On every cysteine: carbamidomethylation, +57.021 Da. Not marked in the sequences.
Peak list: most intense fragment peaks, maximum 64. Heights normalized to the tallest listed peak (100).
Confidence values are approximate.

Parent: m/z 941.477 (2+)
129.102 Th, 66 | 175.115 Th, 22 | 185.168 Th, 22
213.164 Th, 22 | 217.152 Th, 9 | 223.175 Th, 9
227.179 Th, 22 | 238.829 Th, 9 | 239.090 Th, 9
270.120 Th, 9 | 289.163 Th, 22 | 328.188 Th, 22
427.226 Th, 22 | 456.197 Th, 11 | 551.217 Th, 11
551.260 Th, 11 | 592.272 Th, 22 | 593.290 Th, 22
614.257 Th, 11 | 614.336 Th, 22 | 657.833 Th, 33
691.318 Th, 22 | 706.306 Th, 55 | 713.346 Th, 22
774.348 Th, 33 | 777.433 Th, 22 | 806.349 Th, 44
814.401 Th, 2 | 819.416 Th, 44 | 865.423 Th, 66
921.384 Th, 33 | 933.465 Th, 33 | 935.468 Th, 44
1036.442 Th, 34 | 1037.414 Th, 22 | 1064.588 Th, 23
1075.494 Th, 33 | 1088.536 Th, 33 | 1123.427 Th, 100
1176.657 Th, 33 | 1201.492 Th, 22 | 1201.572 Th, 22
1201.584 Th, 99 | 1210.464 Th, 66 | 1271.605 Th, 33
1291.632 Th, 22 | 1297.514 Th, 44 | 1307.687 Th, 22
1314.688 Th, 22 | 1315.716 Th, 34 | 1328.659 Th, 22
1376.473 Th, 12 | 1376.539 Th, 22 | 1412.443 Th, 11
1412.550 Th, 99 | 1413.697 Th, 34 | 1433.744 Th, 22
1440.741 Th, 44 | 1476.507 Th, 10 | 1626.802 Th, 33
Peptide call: KEWFDIKAPTTFENR, good
Formula: C87H128N22O25 | Monoisotopic mass: 1880.9421 Da | Bond coverage: 5 of 14 | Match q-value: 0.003 | Order not shown by the fragments: K1-D5, A8-E13
Interpreted peaks: 175.115 -> y1 | 289.163 -> y2 | 706.306 -> b5 | 819.416 -> b6 | 935.468 -> y8 | 1176.657 -> y10

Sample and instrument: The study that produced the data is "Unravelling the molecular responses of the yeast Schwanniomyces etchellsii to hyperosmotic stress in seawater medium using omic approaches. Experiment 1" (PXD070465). Protease used: trypsin. The experiment used TripleTOF 6600+ as its mass spectrometer.